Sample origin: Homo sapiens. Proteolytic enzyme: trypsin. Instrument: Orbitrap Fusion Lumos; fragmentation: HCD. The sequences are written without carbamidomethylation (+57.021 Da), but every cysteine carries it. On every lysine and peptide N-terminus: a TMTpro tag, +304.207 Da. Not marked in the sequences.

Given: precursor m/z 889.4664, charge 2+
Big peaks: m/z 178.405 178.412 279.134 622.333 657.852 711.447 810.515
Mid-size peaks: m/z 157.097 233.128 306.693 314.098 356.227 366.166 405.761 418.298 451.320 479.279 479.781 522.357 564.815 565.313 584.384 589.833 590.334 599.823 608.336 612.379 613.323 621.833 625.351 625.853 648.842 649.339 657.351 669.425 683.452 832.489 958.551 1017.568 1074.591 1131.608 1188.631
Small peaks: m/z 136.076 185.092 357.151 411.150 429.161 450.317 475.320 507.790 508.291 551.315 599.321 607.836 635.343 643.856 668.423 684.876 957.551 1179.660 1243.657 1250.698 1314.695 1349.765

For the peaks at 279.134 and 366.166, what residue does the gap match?
Difference 87.032, in line with serine (S) (residue mass 87.032).

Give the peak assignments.
279.134 y_2 +PY, 366.166 y_3 +S, 418.298 b_1 +L, 475.320 b_2 +G, 612.379 b_3 +H, 711.447 b_4 +V, 810.515 b_5 +V, 957.551 b_6 +M[Oxidation], 507.790 b_7^2+ +G, 564.815 b_8^2+ +N, 621.833 b_9^2+ +N, 657.351 b_10^2+ +A, 613.323 b_9-NH3^2+, 648.842 b_10-NH3^2+, 584.384 a_3, 683.452 a_4, 357.151 GNNA internal, 136.076 imm Y, 508.291 b_7^2+ isotope, 565.313 b_8^2+ isotope, 649.339 b_10-NH3^2+ isotope

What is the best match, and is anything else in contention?
LGHVVM[Oxidation]GNNAVSPY, probability 99%

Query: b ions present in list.
b1, b2, b3, b4, b5, b6, b7, b8, b9 and b10.

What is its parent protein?
Eukaryotic translation initiation factor 3 subunit E (EIF3E, P60228), residues 388 to 401.